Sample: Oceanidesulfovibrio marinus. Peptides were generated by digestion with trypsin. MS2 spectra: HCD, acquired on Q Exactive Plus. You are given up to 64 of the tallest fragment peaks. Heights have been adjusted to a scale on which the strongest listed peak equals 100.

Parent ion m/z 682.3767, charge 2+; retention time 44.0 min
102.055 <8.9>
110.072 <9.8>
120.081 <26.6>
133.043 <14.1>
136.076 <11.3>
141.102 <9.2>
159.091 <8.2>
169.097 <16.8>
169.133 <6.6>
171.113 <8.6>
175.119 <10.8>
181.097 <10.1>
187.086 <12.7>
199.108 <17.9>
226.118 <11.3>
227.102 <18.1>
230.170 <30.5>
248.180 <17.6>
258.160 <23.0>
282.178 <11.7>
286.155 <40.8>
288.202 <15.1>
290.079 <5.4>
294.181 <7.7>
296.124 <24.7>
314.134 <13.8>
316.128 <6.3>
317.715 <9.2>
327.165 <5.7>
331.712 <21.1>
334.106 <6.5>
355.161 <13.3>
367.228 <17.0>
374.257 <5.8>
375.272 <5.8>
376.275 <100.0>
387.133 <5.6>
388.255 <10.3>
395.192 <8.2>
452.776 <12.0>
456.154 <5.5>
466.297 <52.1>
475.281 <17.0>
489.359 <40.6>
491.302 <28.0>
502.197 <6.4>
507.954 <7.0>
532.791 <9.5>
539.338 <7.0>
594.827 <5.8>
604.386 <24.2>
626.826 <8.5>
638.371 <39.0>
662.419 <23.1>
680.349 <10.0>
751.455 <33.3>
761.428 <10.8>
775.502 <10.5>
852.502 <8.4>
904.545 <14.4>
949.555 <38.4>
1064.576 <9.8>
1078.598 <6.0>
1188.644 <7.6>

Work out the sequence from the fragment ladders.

The precursor's neutral mass is 1362.739 Da, given m/z 682.3767 and charge 2+.

y ladder (C-terminus first), start = water + proton (19.018):
y1 376.275: +357.257 = K(+229.16)
y2 491.302: +115.027 = D
y3 638.371: +147.069 = F
y4 751.455: +113.084 = L/I
y5 852.502: +101.047 = T
y6 949.555: +97.053 = P
y7 1078.598: +129.043 = E
Gap from the last y ion to MH+: 285.15 = a mass that would fit E + R, or V + W

Putting the steps together: {285.15}EPTLFDK[TMT6plex]. This is not a full sequence. L stands for leucine or isoleucine, which have the same mass.

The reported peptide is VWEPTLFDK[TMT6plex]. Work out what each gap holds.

285.15 Da is VW, whose residues add up to 285.148.
The whole peptide comes to 1362.739 Da, against 1362.739 measured.

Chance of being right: 99%
Annotated peaks: y1 376.275, y2 491.302, y3 638.371, y4 751.455, y5 852.502, y6 949.555, y6^2 475.281, y7 1078.598, b2 286.155, y4-H2O^2 367.228, a2 258.160, imm. E 102.055, imm. F 120.081, imm. W 159.091, cleaved tag 230.170